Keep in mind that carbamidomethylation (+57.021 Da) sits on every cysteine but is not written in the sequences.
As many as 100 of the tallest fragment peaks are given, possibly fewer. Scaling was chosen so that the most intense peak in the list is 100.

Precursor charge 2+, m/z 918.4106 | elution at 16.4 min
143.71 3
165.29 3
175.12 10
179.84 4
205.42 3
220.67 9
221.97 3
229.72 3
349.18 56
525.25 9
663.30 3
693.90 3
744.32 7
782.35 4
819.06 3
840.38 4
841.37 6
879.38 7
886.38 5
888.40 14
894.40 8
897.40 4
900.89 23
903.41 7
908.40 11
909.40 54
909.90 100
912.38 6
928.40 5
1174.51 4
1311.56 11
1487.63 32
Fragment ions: 175.12 = y1; 349.18 = y3; 663.30 = y6; 908.40 = y9; 1174.51 = y11; 1311.56 = y12; 525.25 = b5; 928.40 = b8; 1487.63 = b14; 744.32 = b14^2; 841.37 = y16-NH3^2; 782.35 = b7-NH3; 909.40 = prec-H2O^2; 909.90 = prec-NH3^2
Possible peptides: {"HSGSRHHEASSQADSSR": "fairly confident"}
Matched intensity: 74%; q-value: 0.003; Source protein: Filaggrin (FLG, P20930); Residues: 583-599; Taxon: Homo sapiens; Measured neutral mass: 1834.807 Da; Stretches of unproven order: H1-R5, H7-E8, A9-S11, Q12-D14

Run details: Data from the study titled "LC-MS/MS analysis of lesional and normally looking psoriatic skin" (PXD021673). Taxon: Homo sapiens. Experimental condition: material: healthy skin; clinical group: healthy volunteer. Proteins were subjected to digestion with trypsin. Mass spectrometer Q Exactive, fragmentation HCD.